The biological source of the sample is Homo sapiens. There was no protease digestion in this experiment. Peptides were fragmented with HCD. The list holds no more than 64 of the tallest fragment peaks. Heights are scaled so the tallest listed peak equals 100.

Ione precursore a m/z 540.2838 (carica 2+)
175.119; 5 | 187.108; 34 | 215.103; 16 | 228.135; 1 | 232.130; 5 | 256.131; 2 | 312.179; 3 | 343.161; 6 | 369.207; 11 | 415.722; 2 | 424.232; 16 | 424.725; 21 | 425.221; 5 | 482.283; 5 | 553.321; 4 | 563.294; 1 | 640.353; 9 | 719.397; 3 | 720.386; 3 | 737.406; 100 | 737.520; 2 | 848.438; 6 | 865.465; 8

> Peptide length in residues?
A total of 9 residues.

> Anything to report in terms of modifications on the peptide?
No, there is none to report.

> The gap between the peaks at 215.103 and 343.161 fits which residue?
The separation is 128.058, consistent with glutamine (Q) at residue mass 128.059.

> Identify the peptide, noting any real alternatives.
DVQPSHQLR (confidence 0.99)

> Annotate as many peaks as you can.
175.119 (y1), 187.108 (a2), 215.103 (b2), 228.135 (internal VQ), 343.161 (b3), 369.207 (y6 2+), 424.232 (y7-H2O 2+), 424.725 (y7-NH3 2+), 553.321 (y4), 563.294 (internal PSHQL), 640.353 (y5), 719.397 (y6-H2O), 720.386 (y6-NH3), 737.406 (y6), 848.438 (y7-NH3), 865.465 (y7)

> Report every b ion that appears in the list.
b2 and b3.